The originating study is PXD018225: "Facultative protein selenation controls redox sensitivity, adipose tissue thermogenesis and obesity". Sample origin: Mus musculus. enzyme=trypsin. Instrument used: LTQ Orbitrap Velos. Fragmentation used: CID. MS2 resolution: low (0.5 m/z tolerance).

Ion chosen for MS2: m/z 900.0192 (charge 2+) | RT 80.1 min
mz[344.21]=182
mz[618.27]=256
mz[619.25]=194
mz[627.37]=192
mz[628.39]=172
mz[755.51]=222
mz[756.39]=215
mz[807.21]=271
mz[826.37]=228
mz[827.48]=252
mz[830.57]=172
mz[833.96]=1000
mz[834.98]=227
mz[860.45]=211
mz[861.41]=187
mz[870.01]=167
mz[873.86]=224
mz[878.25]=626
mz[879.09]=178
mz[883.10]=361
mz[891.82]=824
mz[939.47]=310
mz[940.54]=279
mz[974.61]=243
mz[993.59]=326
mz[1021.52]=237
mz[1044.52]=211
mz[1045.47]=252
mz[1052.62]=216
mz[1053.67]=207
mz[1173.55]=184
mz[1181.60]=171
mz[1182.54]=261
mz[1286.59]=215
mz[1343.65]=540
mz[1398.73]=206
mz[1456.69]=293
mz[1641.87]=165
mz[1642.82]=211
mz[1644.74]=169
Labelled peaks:
618.27: y5
860.45: y7 +LE
1044.52: y9 +AL
344.21: b1 +[+229.1629]-N
627.37: b4 +LGL
755.51: b5 +Q
826.37: b6 +A
939.47: b7 +L
1052.62: b8 +L
1181.60: b9 +E
891.82: precursor-NH3^2
Sequences that fit:
- [+229.1629]-NLGLQALLESEQVR: 99%
Modified residues: a TMT 6/10/11-plex tag on the N-terminus
Elemental formula: C75[13C]4H136N21[15N]O25
Precursor error: +4.8 ppm
Intensity explained: 27%
From protein: A-kinase anchor protein 9 (Akap9, Q70FJ1)
Location: 3186-3199
Organism: Mus musculus
Neutral mass: 1798.024 Da
Order not fixed by the main ion series: L2-L4, S10-R14